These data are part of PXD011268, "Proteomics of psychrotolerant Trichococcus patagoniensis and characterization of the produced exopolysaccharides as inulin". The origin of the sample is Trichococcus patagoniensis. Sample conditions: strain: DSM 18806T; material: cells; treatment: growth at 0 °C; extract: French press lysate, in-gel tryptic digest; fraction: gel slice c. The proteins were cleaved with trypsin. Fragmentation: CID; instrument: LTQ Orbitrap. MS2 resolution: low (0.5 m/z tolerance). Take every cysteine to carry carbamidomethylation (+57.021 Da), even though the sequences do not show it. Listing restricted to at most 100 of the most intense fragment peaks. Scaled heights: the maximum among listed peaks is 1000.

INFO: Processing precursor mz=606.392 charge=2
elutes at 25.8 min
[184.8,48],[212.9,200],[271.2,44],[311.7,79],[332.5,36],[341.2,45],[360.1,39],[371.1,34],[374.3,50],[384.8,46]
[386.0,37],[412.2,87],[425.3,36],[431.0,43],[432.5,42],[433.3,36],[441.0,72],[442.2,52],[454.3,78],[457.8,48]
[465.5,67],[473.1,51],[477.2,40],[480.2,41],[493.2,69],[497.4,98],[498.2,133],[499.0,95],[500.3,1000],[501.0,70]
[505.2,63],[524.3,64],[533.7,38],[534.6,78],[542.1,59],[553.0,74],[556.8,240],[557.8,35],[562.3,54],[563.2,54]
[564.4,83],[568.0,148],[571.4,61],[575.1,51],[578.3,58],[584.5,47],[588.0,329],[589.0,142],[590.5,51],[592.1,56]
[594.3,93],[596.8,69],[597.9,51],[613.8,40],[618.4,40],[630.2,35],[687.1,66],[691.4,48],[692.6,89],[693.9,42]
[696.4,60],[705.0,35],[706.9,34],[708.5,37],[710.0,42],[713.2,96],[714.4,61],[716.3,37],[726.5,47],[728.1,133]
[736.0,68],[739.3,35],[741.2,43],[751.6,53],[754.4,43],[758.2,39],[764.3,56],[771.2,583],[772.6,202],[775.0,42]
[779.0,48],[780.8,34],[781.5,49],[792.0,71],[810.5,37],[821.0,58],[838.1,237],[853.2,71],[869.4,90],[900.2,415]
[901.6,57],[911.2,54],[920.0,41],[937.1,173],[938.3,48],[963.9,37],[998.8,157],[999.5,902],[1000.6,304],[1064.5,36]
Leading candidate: VIVEGINIVKK
Confidence in the match: 0.99
Modified residues: none | Bond coverage: 7 of 10 | From protein: Large ribosomal subunit protein uL24 (rplX, A0A2T5IP82) | Order not shown by the fragments: I6-I8
Peak annotations: a2 184.8, b2 212.9, b4 441.0, b5 498.2, y9++ 500.3, y10++ 556.8, y7 771.2, b8 838.1, y8 900.2, b9 937.1, y9 999.5, y9 iso1 1000.6